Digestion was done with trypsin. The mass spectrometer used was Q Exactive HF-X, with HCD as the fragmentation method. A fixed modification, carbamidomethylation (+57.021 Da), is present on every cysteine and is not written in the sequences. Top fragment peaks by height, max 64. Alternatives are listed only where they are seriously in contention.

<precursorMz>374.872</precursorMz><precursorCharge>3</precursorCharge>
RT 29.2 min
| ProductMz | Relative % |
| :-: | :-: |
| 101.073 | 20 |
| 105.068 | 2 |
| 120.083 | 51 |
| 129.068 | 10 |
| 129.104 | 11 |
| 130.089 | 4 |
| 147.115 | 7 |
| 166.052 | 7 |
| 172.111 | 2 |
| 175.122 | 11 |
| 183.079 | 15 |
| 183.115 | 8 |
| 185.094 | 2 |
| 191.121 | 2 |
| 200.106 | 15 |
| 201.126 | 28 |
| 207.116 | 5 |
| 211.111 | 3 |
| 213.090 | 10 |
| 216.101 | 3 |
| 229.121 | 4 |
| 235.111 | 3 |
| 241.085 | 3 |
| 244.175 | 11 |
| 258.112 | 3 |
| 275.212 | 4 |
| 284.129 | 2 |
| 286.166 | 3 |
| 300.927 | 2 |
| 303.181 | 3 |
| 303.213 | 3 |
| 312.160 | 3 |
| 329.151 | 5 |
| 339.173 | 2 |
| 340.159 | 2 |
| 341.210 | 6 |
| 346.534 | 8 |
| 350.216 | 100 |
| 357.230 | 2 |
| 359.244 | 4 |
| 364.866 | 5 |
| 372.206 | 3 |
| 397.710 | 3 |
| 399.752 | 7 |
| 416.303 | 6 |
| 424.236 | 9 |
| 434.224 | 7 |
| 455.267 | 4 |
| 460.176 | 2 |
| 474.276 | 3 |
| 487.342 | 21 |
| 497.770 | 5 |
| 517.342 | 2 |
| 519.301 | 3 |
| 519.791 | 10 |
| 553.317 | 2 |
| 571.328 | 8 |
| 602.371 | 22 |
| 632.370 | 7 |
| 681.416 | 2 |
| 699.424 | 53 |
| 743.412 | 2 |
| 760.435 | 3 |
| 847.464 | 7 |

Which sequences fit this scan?
GAFSQDEIKK (99%)

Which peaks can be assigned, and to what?
ion	m/z
a2	101.073
F immonium	120.083
b2	129.068
y1-H2O	129.104
y1-NH3	130.089
y1	147.115
y2	275.212
y6-NH3++	372.206
y7++	424.236
int. SQDE	460.176
y8++	497.770
y4	517.342
y5	632.370
y6	760.435
y7	847.464

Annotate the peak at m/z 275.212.
Identity of m/z 275.212: y2 - the last 2 residues (KK), charge 1+.